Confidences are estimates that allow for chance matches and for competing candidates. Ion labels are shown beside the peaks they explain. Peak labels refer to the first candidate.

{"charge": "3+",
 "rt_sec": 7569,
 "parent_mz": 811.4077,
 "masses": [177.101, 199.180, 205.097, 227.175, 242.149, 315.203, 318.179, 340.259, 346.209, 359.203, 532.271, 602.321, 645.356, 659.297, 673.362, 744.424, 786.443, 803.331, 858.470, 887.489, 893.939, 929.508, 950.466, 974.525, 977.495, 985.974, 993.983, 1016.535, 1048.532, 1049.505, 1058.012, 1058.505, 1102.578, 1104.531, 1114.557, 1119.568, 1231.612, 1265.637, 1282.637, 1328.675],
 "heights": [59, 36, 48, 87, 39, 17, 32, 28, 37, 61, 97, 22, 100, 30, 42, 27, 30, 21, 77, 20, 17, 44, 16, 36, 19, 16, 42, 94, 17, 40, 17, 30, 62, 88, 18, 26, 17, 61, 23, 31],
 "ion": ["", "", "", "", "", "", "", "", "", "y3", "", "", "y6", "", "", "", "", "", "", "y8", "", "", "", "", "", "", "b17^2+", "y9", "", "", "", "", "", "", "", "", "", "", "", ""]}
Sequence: IYTAIDNFYLSDEQ(+0.98)LKASPSR, 45%; anything else, 55%

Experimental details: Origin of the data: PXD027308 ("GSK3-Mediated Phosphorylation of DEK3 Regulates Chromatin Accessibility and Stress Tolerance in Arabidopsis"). Sample source (organism): Arabidopsis thaliana. Sample details: material: seedling nuclei; time: 10 days old; genotype: DEK3 T313A-GFP (phospho-null); treatment: GFP immunoprecipitation; extract: anti-GFP pull-down of cross-linked nuclear extract. Enzymatic digestion was performed using trypsin. Spectra were acquired by HCD fragmentation; the instrument was Q Exactive.